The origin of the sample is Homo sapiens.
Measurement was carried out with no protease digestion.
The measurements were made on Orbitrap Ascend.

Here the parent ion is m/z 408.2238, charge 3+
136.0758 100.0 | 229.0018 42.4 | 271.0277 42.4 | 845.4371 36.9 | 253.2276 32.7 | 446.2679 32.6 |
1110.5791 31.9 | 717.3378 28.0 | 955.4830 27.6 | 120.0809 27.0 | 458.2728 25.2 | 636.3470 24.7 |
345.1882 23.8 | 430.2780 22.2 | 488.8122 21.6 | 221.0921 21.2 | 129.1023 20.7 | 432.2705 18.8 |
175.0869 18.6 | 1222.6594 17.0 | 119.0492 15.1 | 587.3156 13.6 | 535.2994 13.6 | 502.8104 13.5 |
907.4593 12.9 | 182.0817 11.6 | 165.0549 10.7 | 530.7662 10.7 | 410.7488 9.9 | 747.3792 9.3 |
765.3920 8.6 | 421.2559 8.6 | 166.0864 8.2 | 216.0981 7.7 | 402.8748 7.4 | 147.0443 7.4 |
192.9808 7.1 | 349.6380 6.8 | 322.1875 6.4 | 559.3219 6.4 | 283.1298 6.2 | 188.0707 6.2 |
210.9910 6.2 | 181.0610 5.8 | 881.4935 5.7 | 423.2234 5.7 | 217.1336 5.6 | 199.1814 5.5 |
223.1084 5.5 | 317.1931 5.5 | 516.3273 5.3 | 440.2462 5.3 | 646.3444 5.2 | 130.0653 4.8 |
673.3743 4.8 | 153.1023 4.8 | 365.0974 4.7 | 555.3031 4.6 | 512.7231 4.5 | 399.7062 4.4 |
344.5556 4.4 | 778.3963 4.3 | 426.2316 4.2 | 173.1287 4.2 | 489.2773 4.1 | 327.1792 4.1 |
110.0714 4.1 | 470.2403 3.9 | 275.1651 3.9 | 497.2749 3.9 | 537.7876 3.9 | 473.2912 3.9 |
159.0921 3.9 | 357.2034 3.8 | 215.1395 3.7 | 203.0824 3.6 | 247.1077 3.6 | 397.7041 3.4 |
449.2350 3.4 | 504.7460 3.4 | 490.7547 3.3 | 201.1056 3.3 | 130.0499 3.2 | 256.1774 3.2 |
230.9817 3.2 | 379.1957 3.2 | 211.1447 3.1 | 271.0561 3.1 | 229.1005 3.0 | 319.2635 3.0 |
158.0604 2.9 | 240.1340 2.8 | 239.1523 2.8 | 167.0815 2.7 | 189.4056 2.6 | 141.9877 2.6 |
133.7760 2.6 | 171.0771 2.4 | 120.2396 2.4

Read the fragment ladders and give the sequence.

Given a precursor m/z of 408.2238 and a charge of 3+, the neutral mass equals 1221.650 Da.

Start at 19.018 (water plus a proton) and follow the y series from the C-terminus:
y1 166.0864: +147.0686 = F
y2 322.1875: +156.1011 = R
y3 421.2559: +99.0684 = V
y4 535.2994: +114.0435 = N
y5 636.3470: +101.0476 = T
y6 765.3920: +129.0450 = E
MH+ - last y ion: 457.26 = residues left unassigned

b series from the N-terminal end, starting value H+ (1.007):
b ion 345.1882: +344.1809 = residues left unassigned
b ion 458.2728: +113.0846 = L/I
b ion 587.3156: +129.0428 = E

Reading, N- to C-terminus: [344.1809 Da]LETNVRF (unresolved stretches are given as masses). Mass does not tell L from I, so L stands for either.

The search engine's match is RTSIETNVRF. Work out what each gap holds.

344.1809: RTS, 344.181 by calculation
Calculated mass 1221.647 Da; observed 1221.650 Da.

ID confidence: 99%
Assignments: immonium F (120.0809) | y1 (166.0864) | a3 (317.1931) | y2 (322.1875) | b3-H2O (327.1792) | b3 (345.1882) | y3 (421.2559) | a4 (430.2780) | b4 (458.2728) | y4 (535.2994) | a5 (559.3219) | b5 (587.3156) | y5 (636.3470) | y6-H2O (747.3792) | y6 (765.3920) | p (1222.6594)